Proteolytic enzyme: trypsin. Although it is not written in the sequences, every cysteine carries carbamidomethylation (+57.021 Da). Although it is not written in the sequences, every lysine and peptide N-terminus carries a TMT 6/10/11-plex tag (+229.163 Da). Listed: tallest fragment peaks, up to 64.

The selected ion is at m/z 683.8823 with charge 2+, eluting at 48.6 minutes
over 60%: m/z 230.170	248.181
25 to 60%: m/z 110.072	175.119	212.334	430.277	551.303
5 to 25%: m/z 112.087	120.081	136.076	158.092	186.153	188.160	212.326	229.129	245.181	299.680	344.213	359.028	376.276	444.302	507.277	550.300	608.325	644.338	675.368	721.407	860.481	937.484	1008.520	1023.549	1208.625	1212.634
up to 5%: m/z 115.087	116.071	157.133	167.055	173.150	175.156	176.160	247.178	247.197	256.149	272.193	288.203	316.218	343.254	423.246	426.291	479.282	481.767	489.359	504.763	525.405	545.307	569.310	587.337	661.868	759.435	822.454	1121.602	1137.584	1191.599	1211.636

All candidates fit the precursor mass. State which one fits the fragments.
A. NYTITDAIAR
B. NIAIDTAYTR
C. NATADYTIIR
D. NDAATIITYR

Answer: A
The matched b and y ions number 14 for A, 3 for B, 5 for C and 3 for D.

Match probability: 99%
Peak assignments: 112.087 R-NH3 immonium | 136.076 Y immonium | 158.092 y1-NH3 | 175.119 y1 | 229.129 y2-NH3 | 230.170 tag ion | 316.218 a1 | 344.213 b1 | 430.277 y4 | 479.282 a2 | 507.277 b2 | 545.307 y5 | 608.325 b3 | 675.368 parent-NH3^2+ | 721.407 b4 | 759.435 y7 | 822.454 b5 | 860.481 y8 | 937.484 b6 | 1008.520 b7 | 1023.549 y9 | 1121.602 b8